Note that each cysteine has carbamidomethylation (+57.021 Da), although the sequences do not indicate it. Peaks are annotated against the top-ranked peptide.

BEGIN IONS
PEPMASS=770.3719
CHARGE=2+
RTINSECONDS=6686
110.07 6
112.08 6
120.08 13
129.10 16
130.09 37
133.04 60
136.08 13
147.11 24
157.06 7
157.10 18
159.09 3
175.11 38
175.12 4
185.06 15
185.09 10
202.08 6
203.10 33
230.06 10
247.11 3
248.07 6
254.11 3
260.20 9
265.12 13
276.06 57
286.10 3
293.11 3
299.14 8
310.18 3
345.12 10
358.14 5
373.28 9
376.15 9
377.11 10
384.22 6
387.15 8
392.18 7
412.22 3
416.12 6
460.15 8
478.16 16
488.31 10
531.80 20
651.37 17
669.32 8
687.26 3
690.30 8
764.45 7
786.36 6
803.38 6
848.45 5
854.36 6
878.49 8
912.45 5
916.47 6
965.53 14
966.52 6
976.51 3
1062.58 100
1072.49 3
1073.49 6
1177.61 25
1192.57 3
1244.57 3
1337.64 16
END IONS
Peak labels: y(1) +K = 147.11; y(2) +I = 260.20; y(3) +L = 373.28; y(4) +D = 488.31; y(5) +Y = 651.37; y(6) +I = 764.45; y(7) +N = 878.49; y(8) +S = 965.53; y(9) +P = 1062.58; y(9)²⁺ = 531.80; y(10) +D = 1177.61; y(11) +C = 1337.64; y(11)²⁺ = 669.32; b(2) +TT = 203.10; b(4) +CD = 478.16; y(1)-H2O = 129.10; y(1)-NH3 = 130.09; b(2)-H2O = 185.09; b(3)-H2O = 345.12; b(4)-H2O = 460.15; a(2) = 175.11; internal SN = 202.08; internal CD-CO = 248.07; internal CD = 276.06; internal PSN = 299.14; internal TCD = 377.11; internal IYD = 392.18; internal PSNI = 412.22; internal PSNIYD = 690.30; imm C(cam) = 133.04; imm Y = 136.08
Putative peptide: TTCDPSNIYDLIK, very high, 99%
Modifications: only the fixed ones
Formula: C66H106N16O24S
Calculated mass: 1538.7287 Da
Order taken from the database: none

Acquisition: Organism of origin: Homo sapiens. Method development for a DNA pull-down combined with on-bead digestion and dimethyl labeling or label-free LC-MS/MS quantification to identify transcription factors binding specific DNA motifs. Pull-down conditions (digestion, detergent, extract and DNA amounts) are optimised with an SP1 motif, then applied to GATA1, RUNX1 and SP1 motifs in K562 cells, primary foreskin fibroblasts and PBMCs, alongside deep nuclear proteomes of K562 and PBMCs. Recorded for this sample: strain: K562; treatment: none (nuclear proteome); extract: nuclear extract, FASP digest; method: label-free, SAX fractionation; fraction: SAX pH 4. The experiment used HCD for fragmentation.